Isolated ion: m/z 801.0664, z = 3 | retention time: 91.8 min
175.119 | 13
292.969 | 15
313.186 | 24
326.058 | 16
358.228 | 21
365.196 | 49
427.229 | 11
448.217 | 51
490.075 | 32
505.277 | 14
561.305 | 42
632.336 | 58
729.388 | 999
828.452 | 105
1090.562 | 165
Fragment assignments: 175.119 is y1, 313.186 is b4, 365.196 is y7^2+, 448.217 is y4, 561.305 is y5, 632.336 is y6, 729.388 is y7, 828.452 is y8, 1090.562 is y10
Peptide: VAAAVGDLEGAELDDFVPALASDR, probability 0.90
PTMs: none
Calculated mass: 2400.1809 Da
Protein's organism: Chlamydomonas reinhardtii
Stretches of unproven order: V1-A4, V5-D14, D15-F16, A21-D23

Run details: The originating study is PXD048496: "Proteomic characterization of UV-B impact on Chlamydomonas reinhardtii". Sample: Chlamydomonas reinhardtii. Recorded for this sample: material: cells, membrane-enriched pellet; treatment: control (UV-B blocked); time: 16 h; medium: High Salt Medium. Digest: trypsin. What were the spectra measured on? Q Exactive HF.